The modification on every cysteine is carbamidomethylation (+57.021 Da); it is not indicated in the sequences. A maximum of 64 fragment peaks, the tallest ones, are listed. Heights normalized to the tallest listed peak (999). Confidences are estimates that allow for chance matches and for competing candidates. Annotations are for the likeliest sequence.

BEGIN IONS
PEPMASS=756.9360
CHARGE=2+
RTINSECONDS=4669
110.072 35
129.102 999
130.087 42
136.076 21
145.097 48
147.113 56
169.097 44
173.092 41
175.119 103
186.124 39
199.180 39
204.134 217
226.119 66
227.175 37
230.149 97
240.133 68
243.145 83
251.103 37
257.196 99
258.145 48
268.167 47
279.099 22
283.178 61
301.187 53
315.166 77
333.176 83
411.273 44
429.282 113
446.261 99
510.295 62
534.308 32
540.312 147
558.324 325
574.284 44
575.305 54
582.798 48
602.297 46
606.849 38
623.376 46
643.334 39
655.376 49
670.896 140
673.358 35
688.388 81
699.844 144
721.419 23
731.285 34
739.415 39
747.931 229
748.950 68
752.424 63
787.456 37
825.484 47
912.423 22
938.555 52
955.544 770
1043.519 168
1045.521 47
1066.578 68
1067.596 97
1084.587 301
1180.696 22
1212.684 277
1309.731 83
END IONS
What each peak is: 147.113: y1; 204.134: y2; 333.176: y3; 446.261: y4; 575.305: y5; 688.388: y6; 787.456: y7; 955.544: y9; 1084.587: y10; 1212.684: y11; 606.849: y11++; 670.896: y12++; 721.419: y13++; 173.092: b2; 301.187: b3; 429.282: b4; 558.324: b5; 655.376: b6; 825.484: b8; 534.308: b10++; 1180.696: b11; 1309.731: b12; 129.102: y1-H2O; 130.087: y1-NH3; 186.124: y2-H2O; 315.166: y3-H2O; 1066.578: y10-H2O; 283.178: b3-H2O; 411.273: b4-H2O; 540.312: b5-H2O; 145.097: a2; 747.931: precursor-H2O++; 169.097: internal PA; 230.149: internal TK; 240.133: internal KE-H2O; 257.196: internal KK; 258.145: internal KE; 268.167: internal PAV; 510.295: internal PAVLE; 623.376: internal PAVLEL
Sequences that fit:
  ATKKEPAVLELEGK, very strong, 99%
Modified residues: none; Monoisotopic mass: 1511.8559 Da; Mass error: +1.0 ppm; Matched intensity: 79%; Backbone bonds with an ion: 13 of 13; Protein's organism: Homo sapiens; Measured neutral mass: 1511.857 Da

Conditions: The sample was prepared from Homo sapiens. Sample details: material: cell line; strain: OVCA433. The peptides come from proteins digested with trypsin. Ion dissociation was performed by HCD.